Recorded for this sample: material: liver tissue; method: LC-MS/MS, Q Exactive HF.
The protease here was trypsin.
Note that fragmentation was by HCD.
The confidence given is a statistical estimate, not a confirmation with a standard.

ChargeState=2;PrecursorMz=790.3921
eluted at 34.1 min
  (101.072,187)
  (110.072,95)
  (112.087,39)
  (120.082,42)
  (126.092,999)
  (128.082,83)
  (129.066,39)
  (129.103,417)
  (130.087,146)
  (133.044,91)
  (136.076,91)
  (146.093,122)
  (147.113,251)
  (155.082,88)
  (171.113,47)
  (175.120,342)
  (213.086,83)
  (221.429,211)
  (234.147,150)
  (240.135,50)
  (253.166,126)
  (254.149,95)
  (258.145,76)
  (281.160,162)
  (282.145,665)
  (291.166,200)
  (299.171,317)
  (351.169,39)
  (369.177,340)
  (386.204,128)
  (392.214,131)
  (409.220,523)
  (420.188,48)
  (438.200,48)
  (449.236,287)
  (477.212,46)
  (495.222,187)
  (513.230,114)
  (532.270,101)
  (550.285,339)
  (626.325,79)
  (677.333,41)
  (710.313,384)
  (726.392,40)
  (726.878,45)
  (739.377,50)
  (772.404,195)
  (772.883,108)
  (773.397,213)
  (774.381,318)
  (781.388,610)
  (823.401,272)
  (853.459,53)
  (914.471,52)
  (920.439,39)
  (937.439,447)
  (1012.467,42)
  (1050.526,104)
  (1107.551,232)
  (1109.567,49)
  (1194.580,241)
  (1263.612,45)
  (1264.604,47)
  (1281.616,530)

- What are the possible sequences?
  (+42.01)-QKSSGLNLC(+57.02)TGTGSK, probable, 95%

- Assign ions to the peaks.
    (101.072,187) [imm. Q]
  (110.072,95) [unassigned]
  (112.087,39) [unassigned]
  (120.082,42) [unassigned]
  (126.092,999) [unassigned]
  (128.082,83) [unassigned]
  (129.066,39) [unassigned]
  (129.103,417) [y1-H2O]
  (130.087,146) [y1-NH3]
  (133.044,91) [imm. C(cam)]
  (136.076,91) [unassigned]
  (146.093,122) [unassigned]
  (147.113,251) [y1]
  (155.082,88) [unassigned]
  (171.113,47) [GL internal]
  (175.120,342) [unassigned]
  (213.086,83) [unassigned]
  (221.429,211) [unassigned]
  (234.147,150) [y2]
  (240.135,50) [SGL-H2O internal]
  (253.166,126) [unassigned]
  (254.149,95) [unassigned]
  (258.145,76) [SGL internal]
  (281.160,162) [b2-H2O]
  (282.145,665) [b2-NH3]
  (291.166,200) [y3]
  (299.171,317) [b2]
  (351.169,39) [unassigned]
  (369.177,340) [b3-NH3]
  (386.204,128) [b3]
  (392.214,131) [y4]
  (409.220,523) [unassigned]
  (420.188,48) [unassigned]
  (438.200,48) [unassigned]
  (449.236,287) [y5]
  (477.212,46) [unassigned]
  (495.222,187) [unassigned]
  (513.230,114) [b5-NH3]
  (532.270,101) [y6-H2O]
  (550.285,339) [y6]
  (626.325,79) [unassigned]
  (677.333,41) [unassigned]
  (710.313,384) [y7]
  (726.392,40) [unassigned]
  (726.878,45) [unassigned]
  (739.377,50) [b7-H2O]
  (772.404,195) [unassigned]
  (772.883,108) [unassigned]
  (773.397,213) [unassigned]
  (774.381,318) [unassigned]
  (781.388,610) [precursor-H2O²⁺]
  (823.401,272) [y8]
  (853.459,53) [unassigned]
  (914.471,52) [unassigned]
  (920.439,39) [unassigned]
  (937.439,447) [y9]
  (1012.467,42) [unassigned]
  (1050.526,104) [y10]
  (1107.551,232) [y11]
  (1109.567,49) [unassigned]
  (1194.580,241) [y12]
  (1263.612,45) [y13-H2O]
  (1264.604,47) [unassigned]
  (1281.616,530) [y13]

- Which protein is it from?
  NAD kinase 2, mitochondrial (NADK2, Q4G0N4), residues 303 to 317.